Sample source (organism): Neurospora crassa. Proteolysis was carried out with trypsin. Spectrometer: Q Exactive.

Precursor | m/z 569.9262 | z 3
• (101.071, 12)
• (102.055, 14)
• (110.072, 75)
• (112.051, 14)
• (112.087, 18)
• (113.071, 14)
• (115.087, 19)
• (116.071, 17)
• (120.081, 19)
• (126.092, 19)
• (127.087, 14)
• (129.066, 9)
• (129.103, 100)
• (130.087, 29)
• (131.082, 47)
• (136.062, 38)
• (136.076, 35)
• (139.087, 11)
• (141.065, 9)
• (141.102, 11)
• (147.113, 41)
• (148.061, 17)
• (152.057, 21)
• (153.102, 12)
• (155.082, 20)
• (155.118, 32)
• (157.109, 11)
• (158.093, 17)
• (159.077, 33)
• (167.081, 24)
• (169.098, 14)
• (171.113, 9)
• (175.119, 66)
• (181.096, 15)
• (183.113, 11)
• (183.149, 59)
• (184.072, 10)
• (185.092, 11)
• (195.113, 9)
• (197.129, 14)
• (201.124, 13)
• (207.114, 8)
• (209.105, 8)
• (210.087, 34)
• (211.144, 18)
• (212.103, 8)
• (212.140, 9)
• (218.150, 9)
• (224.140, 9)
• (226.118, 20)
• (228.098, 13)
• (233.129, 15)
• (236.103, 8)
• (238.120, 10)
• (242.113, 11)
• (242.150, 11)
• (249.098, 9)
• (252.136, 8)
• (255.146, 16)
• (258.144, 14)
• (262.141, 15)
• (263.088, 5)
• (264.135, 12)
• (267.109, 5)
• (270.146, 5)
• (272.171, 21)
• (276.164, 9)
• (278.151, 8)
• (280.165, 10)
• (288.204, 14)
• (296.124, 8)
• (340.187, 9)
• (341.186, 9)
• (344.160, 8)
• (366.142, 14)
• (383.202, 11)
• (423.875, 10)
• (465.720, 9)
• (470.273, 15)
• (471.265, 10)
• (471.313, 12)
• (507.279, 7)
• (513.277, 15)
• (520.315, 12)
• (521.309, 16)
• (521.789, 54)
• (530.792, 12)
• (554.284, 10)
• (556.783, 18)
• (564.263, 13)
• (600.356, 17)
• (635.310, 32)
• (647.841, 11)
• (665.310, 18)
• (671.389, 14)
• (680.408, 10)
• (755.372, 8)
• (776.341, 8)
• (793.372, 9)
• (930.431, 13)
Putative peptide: ASS[+79.9663]LPIEHQTTSNDK (80%); or AS[+79.9663]SLPIEHQTTSNDK (15%)
The site of the modification is ambiguous.
Protein match: Transcriptional activator xlnR (xlr-1, Q7SAH8)
Species: Neurospora crassa
Assigned peaks (best match):
- 101.071: imm. Q
- 102.055: imm. E
- 110.072: imm. H
- 129.103: y1-H2O
- 130.087: y1-NH3
- 131.082: a2
- 141.065: b2-H2O
- 147.113: y1
- 159.077: b2
- 228.098: b3-H3PO4
- 262.141: y2
- 340.187: internal-PIE
- 341.186: b4-H3PO4
- 465.720: y8 2+
- 564.263: y5
- 635.310: y11 2+
- 665.310: y6
- 776.341: y7-NH3
- 793.372: y7
- 930.431: y8